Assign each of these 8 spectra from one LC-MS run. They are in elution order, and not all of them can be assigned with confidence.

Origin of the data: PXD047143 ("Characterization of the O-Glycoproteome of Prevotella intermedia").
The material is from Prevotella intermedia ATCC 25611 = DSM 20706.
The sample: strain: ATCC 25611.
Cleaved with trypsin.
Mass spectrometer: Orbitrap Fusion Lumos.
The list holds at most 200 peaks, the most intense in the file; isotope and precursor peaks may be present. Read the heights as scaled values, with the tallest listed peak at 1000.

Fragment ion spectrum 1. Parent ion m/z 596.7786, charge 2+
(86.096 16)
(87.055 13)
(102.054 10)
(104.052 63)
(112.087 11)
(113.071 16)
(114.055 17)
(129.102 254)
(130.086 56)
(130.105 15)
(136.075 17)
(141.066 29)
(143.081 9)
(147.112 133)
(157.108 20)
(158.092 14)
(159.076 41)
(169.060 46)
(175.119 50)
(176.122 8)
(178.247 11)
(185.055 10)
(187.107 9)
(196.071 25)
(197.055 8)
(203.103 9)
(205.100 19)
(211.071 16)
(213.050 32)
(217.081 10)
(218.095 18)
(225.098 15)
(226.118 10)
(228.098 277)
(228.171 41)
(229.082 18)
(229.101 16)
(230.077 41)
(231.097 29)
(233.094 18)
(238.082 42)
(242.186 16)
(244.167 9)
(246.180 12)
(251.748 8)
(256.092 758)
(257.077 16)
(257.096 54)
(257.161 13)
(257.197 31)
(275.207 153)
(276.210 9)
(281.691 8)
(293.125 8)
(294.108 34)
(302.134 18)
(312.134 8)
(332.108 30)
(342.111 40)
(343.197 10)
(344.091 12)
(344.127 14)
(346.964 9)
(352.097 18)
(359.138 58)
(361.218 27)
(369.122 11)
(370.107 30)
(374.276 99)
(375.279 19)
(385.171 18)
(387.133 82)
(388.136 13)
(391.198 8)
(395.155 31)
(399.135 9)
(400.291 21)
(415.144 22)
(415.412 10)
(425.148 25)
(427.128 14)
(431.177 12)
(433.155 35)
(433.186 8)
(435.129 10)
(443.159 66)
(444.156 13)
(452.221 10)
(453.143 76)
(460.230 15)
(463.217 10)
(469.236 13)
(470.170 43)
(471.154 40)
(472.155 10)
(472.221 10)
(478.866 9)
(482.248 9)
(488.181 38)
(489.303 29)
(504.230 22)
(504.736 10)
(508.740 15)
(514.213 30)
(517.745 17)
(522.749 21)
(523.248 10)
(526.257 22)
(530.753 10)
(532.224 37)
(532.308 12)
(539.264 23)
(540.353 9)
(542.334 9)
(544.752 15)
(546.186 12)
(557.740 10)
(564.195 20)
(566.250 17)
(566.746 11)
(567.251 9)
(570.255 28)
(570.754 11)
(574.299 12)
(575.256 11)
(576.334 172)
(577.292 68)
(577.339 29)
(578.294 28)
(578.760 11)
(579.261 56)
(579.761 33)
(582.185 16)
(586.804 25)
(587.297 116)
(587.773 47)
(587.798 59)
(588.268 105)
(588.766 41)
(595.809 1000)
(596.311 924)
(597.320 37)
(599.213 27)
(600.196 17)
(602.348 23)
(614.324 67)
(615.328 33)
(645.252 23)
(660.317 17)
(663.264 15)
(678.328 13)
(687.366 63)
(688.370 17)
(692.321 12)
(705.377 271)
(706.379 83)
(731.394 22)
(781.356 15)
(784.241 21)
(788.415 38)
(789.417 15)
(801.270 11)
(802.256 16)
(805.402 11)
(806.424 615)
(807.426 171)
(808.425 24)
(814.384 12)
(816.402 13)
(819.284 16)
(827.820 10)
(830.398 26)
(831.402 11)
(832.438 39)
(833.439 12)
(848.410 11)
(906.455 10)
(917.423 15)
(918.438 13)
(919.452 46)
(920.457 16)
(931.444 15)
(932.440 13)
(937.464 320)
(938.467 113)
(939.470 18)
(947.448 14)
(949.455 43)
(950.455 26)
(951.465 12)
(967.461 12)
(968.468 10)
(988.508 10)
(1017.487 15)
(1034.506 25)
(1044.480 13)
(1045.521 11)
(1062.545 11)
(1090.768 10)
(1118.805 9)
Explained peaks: y1 147.112; y2 275.207; y3 374.276; y4 489.303; y5 576.334; y6 705.377; y7 806.424; y8 937.464; y8^2+ 469.236; y9^2+ 526.257; b2 256.092; b3 387.133; b4 488.181; b7 819.284; y1-18 129.102; y1-17 130.086; y2-18 257.197; y6-18 687.366; y7-18 788.415; y8-18 919.452; y8-18^2+ 460.230; y9-17^2+ 517.745; b2-18 238.082; b3-18 369.122; b3-17 370.107; b4-18 470.170; b4-17 471.154; b5-18 599.213; b5-17 600.196; b7-18 801.270; b7-17 802.256; a1 114.055; a2 228.098; a3 359.138; parent-18^2+ 587.773; parent-17^2+ 588.268; int(TE-28) 203.103; int(MT-28) 205.100; int(ES) 217.081; int(VK) 228.171; int(TE) 231.097; int(MT) 233.094; int(SDV) 302.134; int(ESD) 332.108; int(DVK) 343.197; int(ESDV) 431.177; int(TESD) 433.155; immonium N 87.055; immonium E 102.054; immonium M 104.052; y1-18 isotope 130.105; a2 isotope 229.101; b2 isotope 257.096; y2 isotope 276.210; y3 isotope 375.279; b3 isotope 388.136; b4-17 isotope 472.155; y5 isotope 577.339; parent-17^2+ isotope 588.766; y6-18 isotope 688.370; y6 isotope 706.379; y7-18 isotope 789.417; y7 isotope 807.426; y7 2nd isotope 808.425; y8-18 isotope 920.457; y8 isotope 938.467; y8 2nd isotope 939.470
Matches:
1) [Delta:H(2)C(2)]-DNMTESDVKK - 80%
2) other - 20%

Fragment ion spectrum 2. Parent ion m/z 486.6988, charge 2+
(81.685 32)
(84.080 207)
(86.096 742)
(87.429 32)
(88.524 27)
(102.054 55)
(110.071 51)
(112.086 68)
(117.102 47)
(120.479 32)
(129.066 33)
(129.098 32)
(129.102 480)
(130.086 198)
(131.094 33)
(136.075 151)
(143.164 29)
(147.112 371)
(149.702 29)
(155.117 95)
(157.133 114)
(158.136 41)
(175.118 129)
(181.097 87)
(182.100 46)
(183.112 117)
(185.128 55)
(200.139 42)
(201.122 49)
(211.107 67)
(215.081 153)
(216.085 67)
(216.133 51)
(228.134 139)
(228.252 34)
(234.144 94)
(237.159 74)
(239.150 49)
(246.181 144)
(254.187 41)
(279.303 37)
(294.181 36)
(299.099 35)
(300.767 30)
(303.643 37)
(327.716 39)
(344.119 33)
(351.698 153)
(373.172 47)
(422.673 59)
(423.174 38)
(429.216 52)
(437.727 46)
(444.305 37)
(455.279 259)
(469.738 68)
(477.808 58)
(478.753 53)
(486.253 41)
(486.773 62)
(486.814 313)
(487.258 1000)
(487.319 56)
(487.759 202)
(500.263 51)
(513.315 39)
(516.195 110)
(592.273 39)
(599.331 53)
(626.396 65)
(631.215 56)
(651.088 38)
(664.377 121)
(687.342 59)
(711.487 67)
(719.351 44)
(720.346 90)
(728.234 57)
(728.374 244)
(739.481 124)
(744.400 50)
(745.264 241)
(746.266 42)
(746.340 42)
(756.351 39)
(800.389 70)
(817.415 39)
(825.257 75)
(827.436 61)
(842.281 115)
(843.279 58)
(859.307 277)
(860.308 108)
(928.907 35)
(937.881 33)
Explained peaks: y1 147.112; y2 294.181; y3 516.195; y4 631.215; y5 745.264; y6 859.307; b2 228.134; y1-18 129.102; y1-17 130.086; y5-17 728.234; y6-17 842.281; b2-17 211.107; a2 200.139; int(NND) 344.119; immonium K-17 84.080; immonium L/I 86.096; y5 isotope 746.266; y6-17 isotope 843.279; y6 isotope 860.308
Matches:
1) LNNDC[Cysteinyl]FK - 90%
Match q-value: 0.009; Species: Prevotella intermedia

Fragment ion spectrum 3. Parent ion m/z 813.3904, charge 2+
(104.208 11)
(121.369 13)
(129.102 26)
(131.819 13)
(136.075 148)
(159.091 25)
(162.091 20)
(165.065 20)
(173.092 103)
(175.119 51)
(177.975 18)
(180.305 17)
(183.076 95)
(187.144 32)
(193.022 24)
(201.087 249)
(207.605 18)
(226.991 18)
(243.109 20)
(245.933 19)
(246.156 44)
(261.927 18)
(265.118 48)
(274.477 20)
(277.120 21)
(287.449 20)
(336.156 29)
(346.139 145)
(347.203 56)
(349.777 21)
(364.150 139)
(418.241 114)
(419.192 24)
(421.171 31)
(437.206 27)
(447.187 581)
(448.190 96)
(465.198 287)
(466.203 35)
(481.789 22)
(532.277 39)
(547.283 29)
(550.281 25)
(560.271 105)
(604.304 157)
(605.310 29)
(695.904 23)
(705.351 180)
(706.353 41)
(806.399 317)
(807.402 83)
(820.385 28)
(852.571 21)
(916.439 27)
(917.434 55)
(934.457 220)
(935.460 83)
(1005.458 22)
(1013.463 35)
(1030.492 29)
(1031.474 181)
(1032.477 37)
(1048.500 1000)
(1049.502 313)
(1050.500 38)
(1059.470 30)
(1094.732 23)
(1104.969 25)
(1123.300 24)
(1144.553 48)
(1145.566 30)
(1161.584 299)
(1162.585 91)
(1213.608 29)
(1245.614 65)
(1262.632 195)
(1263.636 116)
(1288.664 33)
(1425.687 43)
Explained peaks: y1 175.119; y2 246.156; y3 347.203; y4 418.241; y5 547.283; y6 604.304; y7 705.351; y8 806.399; y9 934.457; y10 1048.500; y11 1161.584; y12 1262.632; y13 1425.687; b2 201.087; b3 364.150; b4 465.198; b7 820.385; y9-18 916.439; y9-17 917.434; y10-18 1030.492; y10-17 1031.474; y11-17 1144.553; y12-17 1245.614; b2-18 183.076; b3-18 346.139; b4-18 447.187; b5-18 560.271; b9-17 1005.458; a2 173.092; a3 336.156; a4 437.206; int(NQ) 243.109; int(YT) 265.118; immonium Y 136.075; b4-18 isotope 448.190; b4 isotope 466.203; y6 isotope 605.310; y7 isotope 706.353; y8 isotope 807.402; y9 isotope 935.460; y10-17 isotope 1032.477; y10 isotope 1049.502; y10 2nd isotope 1050.500; y11-17 isotope 1145.566; y11 isotope 1162.585; y12 isotope 1263.636
Matches:
1) [Delta:H(2)C(2)]-SSYTINQTTGEATAR - 85%
2) other - 15%
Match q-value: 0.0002

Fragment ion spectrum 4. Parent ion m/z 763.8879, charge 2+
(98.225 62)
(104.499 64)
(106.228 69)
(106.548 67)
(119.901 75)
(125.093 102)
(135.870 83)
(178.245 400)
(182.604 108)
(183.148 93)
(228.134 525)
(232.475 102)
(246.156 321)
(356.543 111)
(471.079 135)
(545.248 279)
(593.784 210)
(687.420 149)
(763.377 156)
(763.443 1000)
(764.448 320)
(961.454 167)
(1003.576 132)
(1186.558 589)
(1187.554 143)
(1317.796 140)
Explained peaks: y2 246.156; y8 961.454; y10 1186.558; y10^2+ 593.784; b2 228.134; y4-18 545.248; y10 isotope 1187.554
Matches:
1) LNLPQNVNAW[Oxidation]DAR - 35%
2) other - 65%

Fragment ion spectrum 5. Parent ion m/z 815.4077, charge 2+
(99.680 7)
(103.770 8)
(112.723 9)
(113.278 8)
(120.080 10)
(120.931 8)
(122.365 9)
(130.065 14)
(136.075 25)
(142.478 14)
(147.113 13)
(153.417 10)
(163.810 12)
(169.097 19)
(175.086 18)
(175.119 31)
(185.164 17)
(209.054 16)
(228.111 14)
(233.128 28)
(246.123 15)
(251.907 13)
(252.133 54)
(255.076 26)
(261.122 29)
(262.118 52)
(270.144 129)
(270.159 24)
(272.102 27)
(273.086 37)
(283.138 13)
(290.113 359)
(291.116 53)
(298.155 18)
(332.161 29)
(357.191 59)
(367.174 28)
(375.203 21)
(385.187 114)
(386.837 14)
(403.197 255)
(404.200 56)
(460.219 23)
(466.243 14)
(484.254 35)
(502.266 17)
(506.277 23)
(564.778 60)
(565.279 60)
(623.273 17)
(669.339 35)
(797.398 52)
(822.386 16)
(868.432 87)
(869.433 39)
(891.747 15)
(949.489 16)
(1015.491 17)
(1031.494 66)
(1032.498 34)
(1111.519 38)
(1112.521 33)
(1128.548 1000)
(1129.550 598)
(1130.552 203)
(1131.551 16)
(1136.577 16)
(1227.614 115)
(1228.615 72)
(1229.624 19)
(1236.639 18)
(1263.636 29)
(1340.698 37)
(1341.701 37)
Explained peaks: y1 175.119; y4 506.277; y5 669.339; y6 797.398; y7 868.432; y8 1031.494; y9 1128.548; y9^2+ 564.778; y10 1227.614; y11 1340.698; b2 290.113; b3 403.197; b4 502.266; y9-17 1111.519; b2-18 272.102; b3-18 385.187; b4-18 484.254; a2 262.118; a3 375.203; int(PY-28) 233.128; int(PY) 261.122; int(PYA) 332.161; int(PYAQ) 460.219; immonium Y 136.075; b2 isotope 291.116; b3 isotope 404.200; y9^2+ isotope 565.279; y7 isotope 869.433; y8 isotope 1032.498; y9-17 isotope 1112.521; y9 isotope 1129.550; y9 2nd isotope 1130.552; y9 3rd isotope 1131.551; y10 isotope 1228.615; y10 2nd isotope 1229.624; y11 isotope 1341.701
Matches:
1) SW[Oxidation]LVPYAQYSMLR - 75%
2) other - 25%

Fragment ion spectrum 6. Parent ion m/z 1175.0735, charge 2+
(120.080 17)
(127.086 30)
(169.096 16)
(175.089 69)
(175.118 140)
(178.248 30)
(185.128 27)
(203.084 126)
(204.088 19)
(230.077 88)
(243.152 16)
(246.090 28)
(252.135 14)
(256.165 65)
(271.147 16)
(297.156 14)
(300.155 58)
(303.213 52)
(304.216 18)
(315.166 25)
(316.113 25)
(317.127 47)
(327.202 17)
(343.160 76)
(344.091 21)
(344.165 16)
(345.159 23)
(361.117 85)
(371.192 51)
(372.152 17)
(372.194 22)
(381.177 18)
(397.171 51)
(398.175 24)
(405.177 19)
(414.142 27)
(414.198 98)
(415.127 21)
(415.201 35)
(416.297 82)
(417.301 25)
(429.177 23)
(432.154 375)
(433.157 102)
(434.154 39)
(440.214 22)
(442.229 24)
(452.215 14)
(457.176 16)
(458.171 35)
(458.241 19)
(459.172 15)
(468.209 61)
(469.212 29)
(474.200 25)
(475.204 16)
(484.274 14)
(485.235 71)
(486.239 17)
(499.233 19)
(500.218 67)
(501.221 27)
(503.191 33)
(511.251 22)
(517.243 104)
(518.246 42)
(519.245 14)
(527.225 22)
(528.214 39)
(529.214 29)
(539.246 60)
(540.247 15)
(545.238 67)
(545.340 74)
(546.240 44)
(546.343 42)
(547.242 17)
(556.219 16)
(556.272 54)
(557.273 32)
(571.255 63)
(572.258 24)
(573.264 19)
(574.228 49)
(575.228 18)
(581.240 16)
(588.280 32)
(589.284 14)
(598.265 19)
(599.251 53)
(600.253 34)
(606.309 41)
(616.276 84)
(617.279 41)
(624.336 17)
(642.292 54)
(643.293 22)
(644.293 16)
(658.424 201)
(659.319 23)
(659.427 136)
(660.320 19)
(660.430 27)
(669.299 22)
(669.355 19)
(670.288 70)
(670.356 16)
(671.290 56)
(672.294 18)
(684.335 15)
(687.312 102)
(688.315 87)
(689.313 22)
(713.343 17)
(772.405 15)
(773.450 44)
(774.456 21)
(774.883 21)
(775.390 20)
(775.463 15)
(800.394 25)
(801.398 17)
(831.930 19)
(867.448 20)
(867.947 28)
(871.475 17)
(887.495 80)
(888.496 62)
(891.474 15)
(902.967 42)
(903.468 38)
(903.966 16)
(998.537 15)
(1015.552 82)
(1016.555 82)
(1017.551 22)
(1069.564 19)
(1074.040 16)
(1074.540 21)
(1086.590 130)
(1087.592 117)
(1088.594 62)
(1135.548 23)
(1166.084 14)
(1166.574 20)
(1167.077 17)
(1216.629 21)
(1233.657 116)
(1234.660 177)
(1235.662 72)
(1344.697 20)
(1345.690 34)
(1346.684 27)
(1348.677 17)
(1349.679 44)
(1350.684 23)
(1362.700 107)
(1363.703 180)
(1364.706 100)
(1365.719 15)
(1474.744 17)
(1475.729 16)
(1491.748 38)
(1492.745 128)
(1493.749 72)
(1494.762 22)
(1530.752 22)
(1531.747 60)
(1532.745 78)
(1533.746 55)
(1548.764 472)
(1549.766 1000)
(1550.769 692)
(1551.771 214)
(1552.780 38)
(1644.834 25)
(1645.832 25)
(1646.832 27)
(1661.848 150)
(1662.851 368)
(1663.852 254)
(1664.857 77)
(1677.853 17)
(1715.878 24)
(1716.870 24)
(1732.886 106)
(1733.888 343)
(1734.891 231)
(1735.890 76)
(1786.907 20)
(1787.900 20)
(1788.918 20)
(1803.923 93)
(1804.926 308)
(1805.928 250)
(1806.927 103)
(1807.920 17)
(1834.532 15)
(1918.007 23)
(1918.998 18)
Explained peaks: y1 175.118; y2 303.213; y3 416.297; y4 545.340; y5 658.424; y6 773.450; y7 887.495; y8 1015.552; y9 1086.590; y10 1233.657; y11 1362.700; y12 1491.748; y13 1548.764; y13^2+ 774.883; y14 1661.848; y15 1732.886; y16 1803.923; b2 203.084; b3 317.127; b4 432.154; b5 545.238; b6 616.276; b7 687.312; b8 800.394; y9-17 1069.564; y10-17 1216.629; y11-18 1344.697; y13-18 1530.752; y13-17 1531.747; y14-17 1644.834; y16-17 1786.907; b4-18 414.142; b4-17 415.127; b5-18 527.225; b5-17 528.214; b6-18 598.265; b6-17 599.251; b7-18 669.299; b7-17 670.288; a2 175.089; a5 517.243; a6 588.280; a7 659.319; a8 772.405; int(IA) 185.128; int(ND) 230.077; int(MN) 246.090; int(IAA) 256.165; int(DIA) 300.155; int(GEE) 316.113; int(NDI) 343.160; int(MND) 361.117; int(DIAA) 371.192; int(NDIA) 414.198; int(MNDI) 474.200; immonium F 120.080; b2 isotope 204.088; y2 isotope 304.216; int(NDI) isotope 344.165; int(DIAA) isotope 372.194; int(NDIA) isotope 415.201; y3 isotope 417.301; b4 isotope 433.157; int(MNDI) isotope 475.204; a5 isotope 518.246; a5 2nd isotope 519.245; b5-17 isotope 529.214; b5 isotope 546.240; y4 isotope 546.343; b5 2nd isotope 547.242; a6 isotope 589.284; b6-17 isotope 600.253; b6 isotope 617.279; y5 isotope 659.427; a7 isotope 660.320; y5 2nd isotope 660.430; b7-17 isotope 671.290; b7-17 2nd isotope 672.294; b7 isotope 688.315; b7 2nd isotope 689.313; y6 isotope 774.456; y13^2+ isotope 775.390; y6 2nd isotope 775.463; b8 isotope 801.398; y7 isotope 888.496; y8 isotope 1016.555; y8 2nd isotope 1017.551; y9 isotope 1087.592; y9 2nd isotope 1088.594; y10 isotope 1234.660; y10 2nd isotope 1235.662; y11-18 isotope 1345.690; y11-18 2nd isotope 1346.684; y11 isotope 1363.703; y11 2nd isotope 1364.706; y11 3rd isotope 1365.719; y12 isotope 1492.745; y12 2nd isotope 1493.749; y12 3rd isotope 1494.762; y13-17 isotope 1532.745; y13-17 2nd isotope 1533.746; y13 isotope 1549.766; y13 2nd isotope 1550.769; y13 3rd isotope 1551.771; y14-17 isotope 1645.832; y14-17 2nd isotope 1646.832; y14 isotope 1662.851; y14 2nd isotope 1663.852; y14 3rd isotope 1664.857; y15 isotope 1733.888; y15 2nd isotope 1734.891; y15 3rd isotope 1735.890; y16-17 isotope 1787.900; y16-17 2nd isotope 1788.918; y16 isotope 1804.926; y16 2nd isotope 1805.928; y16 3rd isotope 1806.927
Matches:
1) AMNDIAAIGEEFAQNDIELKR picked at isotope +1 - 85%
2) other - 15%

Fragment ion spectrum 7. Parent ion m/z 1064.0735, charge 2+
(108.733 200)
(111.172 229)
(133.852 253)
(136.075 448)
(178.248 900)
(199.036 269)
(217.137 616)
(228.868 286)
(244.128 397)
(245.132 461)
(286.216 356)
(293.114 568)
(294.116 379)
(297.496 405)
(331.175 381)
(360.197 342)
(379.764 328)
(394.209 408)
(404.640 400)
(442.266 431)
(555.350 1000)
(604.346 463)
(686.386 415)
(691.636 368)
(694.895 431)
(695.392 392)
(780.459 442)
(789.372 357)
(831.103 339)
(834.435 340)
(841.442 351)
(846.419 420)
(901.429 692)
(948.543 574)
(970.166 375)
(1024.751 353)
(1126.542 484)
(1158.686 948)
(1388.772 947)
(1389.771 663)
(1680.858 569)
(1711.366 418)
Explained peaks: b2 244.128; b4 442.266; b5 555.350; b8 780.459; b10 948.543; b12 1158.686; b14 1388.772; b14^2+ 694.895; b14-17^2+ 686.386; immonium Y 136.075; b14^2+ isotope 695.392; b14 isotope 1389.771
Matches:
1) DKVVIGPAPAPITEYELMIA - 90%
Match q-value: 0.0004

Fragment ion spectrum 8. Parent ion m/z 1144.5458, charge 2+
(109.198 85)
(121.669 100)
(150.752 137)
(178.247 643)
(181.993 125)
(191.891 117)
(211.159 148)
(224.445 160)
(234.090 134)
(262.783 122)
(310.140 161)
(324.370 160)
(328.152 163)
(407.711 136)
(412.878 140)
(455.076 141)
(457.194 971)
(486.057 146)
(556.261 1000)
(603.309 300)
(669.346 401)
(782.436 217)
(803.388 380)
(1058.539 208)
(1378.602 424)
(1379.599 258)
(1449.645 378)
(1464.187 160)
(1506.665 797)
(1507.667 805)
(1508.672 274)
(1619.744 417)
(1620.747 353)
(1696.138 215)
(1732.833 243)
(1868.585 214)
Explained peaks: y5 603.309; y7 803.388; y10 1058.539; y12 1378.602; y13 1449.645; y14 1506.665; y15 1619.744; y16 1732.833; b3 328.152; b4 457.194; b5 556.261; b6 669.346; b7 782.436; b3-18 310.140; y12 isotope 1379.599; y14 isotope 1507.667; y14 2nd isotope 1508.672; y15 isotope 1620.747
Matches:
1) [Delta:H(2)C(2)]-DSVEVILGAC[Carbamidomethyl]C[Carbamidomethyl]AAIAEGLEER - 70%
2) other - 30%